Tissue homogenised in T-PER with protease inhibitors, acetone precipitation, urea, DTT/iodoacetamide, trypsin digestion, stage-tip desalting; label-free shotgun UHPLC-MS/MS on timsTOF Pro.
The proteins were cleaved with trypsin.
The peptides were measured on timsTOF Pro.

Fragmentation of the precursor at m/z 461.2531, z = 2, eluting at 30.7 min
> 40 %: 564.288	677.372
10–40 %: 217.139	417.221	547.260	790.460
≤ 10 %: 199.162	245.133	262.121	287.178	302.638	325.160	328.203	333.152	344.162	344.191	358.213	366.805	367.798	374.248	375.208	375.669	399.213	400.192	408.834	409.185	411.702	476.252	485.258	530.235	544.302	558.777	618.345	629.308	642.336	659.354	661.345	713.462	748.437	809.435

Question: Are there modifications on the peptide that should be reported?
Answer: None.

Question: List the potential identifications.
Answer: MLLFGGAGR
Certainty: high, 99%

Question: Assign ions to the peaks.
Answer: y5 417.221; y6 564.288; y7 677.372; y8 790.460; b2 245.133; b3 358.213; y5-NH3 400.192; y6-NH3 547.260; b5-H2O 544.302; a2 217.139